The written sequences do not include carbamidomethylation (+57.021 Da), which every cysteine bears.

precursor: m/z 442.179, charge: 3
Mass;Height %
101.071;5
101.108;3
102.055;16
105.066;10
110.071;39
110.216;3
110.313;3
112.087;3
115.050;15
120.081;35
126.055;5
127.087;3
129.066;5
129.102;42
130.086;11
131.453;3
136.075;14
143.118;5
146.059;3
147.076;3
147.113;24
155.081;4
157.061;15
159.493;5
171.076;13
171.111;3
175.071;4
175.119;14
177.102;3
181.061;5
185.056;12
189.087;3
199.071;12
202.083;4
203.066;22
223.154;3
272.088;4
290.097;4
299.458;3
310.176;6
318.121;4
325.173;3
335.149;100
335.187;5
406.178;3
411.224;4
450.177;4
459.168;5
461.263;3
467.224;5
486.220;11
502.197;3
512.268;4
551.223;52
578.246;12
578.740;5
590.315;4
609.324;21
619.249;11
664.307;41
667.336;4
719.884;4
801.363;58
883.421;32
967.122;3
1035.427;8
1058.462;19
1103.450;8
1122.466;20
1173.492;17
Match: SN(+0.98)SSM(+15.99)HITDCR
How sure: almost certain
Modified residues: deamidation on N2 and oxidation on M5; Bonds covered: 9 of 10; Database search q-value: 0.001; Species: Homo sapiens; Observed mass: 1323.515 Da; Residues whose order the peaks leave open: S4-M5
Annotated peaks: 110.071 is imm. H | 112.087 is imm. R-NH3 | 175.071 is a2 | 175.119 is y1 | 185.056 is b2-H2O | 203.066 is b2 | 272.088 is b3-H2O | 290.097 is b3 | 318.121 is y2-NH3 | 335.149 is y2 | 450.177 is y3 | 459.168 is internal-SSM(+15.99)H | 467.224 is internal-HITD | 551.223 is y4 | 619.249 is y10(2+) | 664.307 is y5 | 801.363 is y6 | 1035.427 is y8 | 1058.462 is y9-CH4SO | 1122.466 is y9 | 1173.492 is y10-CH4SO

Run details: Species sampled: Homo sapiens. Conditions of this sample: material: cerebrospinal fluid. The protein sample was treated with trypsin for digestion. Recorded on Q Exactive. Peaks come from MaxQuant's processed lists, in which most multiply charged fragments are given as 1+.